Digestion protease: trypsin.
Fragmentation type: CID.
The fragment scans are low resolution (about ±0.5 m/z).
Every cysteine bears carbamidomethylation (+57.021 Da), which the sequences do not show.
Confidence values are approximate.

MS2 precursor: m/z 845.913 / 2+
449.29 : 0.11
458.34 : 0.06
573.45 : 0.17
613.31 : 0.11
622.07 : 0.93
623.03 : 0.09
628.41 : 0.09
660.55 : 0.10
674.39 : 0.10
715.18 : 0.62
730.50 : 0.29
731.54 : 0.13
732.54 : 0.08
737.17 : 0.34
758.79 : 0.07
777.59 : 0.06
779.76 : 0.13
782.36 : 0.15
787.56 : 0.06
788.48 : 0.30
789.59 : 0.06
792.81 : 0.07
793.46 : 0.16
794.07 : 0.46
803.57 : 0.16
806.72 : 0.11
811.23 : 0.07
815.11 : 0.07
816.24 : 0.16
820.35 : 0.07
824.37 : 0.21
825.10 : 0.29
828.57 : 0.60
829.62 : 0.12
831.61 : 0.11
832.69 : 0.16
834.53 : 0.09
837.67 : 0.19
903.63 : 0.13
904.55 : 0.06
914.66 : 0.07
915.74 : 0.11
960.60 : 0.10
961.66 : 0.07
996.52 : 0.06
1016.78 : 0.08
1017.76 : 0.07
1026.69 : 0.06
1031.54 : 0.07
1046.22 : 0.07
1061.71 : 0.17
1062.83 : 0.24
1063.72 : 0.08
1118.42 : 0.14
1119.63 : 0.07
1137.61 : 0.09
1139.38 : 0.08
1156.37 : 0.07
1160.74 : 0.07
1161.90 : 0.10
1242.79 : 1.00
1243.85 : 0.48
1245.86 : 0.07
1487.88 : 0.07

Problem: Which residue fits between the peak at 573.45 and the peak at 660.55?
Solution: The gap is 87.10, which matches serine (S), residue mass 87.03.

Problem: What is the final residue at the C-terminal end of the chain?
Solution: S (serine).

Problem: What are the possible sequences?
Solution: DFWPELDQSPTRIS (0.90)

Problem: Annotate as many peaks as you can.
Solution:
mz,ion
1242.79,y11+
622.07,y11++
715.18,y12++
1243.85,y11+ M+1
737.17,b12++
788.48,y7+ or b6+
573.45,y5+
793.46,b13++
903.63,y8+
449.29,b3+
660.55,y6+
1016.78,y9+
1031.54,b8+
458.34,y4-H2O+
904.55,y8+ M+1

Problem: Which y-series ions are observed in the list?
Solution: y5, y6, y8, y9, y11 and y12.